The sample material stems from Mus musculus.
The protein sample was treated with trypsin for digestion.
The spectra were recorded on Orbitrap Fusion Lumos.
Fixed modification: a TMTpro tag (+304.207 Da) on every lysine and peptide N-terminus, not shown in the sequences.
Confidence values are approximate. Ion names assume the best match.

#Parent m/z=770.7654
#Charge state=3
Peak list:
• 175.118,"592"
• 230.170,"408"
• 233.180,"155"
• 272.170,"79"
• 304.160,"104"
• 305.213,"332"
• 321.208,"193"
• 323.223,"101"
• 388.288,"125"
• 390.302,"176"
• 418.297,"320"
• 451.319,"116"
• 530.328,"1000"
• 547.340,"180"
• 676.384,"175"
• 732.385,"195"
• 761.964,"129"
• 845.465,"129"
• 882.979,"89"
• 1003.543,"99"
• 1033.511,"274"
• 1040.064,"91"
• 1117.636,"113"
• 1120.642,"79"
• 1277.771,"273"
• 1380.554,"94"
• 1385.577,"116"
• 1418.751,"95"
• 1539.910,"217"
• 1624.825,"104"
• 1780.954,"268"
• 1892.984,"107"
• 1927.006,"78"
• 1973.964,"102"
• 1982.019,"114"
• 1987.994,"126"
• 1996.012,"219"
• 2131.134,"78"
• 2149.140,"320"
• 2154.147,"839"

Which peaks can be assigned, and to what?
175.118 (y1+); 304.160 (y2+); 305.213 (whole tag); 390.302 (a1+); 418.297 (b1+); 530.328 (y4+); 547.340 (b2+); 676.384 (b3+); 732.385 (y6+); 845.465 (y7+); 1033.511 (b6+); 1277.771 (y8+); 1780.954 (b10+); 1892.984 (y13+)

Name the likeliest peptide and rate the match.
{"IEEQNDKISDLIER": "99%"}

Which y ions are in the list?
y1, y2, y4, y6, y7, y8 and y13.